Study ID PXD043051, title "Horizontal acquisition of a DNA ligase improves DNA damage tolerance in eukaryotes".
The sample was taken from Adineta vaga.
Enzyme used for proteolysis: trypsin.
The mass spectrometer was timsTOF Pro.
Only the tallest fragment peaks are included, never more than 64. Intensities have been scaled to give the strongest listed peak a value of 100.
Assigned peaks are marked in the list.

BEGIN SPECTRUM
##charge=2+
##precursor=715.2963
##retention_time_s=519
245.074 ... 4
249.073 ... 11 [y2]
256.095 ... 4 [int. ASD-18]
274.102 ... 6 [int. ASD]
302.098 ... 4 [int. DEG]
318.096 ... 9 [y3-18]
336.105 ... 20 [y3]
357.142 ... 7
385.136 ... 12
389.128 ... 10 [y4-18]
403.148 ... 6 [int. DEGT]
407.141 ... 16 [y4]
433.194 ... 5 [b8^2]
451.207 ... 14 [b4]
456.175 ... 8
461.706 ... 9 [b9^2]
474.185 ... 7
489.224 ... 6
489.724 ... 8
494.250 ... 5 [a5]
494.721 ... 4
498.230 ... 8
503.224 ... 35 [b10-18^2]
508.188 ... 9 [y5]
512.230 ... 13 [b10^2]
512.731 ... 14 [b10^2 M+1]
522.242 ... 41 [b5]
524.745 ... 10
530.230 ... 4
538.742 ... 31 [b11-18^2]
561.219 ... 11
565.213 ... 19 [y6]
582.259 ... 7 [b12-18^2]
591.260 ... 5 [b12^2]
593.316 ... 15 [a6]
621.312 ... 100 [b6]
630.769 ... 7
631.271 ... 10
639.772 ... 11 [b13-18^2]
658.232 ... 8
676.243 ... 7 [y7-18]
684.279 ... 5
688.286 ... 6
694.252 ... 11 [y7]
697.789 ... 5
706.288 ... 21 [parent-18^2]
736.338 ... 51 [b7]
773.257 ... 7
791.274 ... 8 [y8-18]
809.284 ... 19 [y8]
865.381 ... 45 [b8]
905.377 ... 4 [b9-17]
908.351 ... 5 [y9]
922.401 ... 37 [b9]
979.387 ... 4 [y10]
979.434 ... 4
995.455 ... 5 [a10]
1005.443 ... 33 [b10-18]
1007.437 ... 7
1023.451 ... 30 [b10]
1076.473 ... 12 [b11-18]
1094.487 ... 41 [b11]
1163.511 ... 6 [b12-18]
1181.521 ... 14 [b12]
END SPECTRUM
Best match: HGQQAVDEGTASDD
Confidence in the match: 0.99
Lower-ranked matches: nothing close
Modifications: none; Molecular formula: C55H84N18O27; Mass error: +1.9 ppm; Share of listed intensity explained: 84%; Residues the ladder does not order: H1-Q4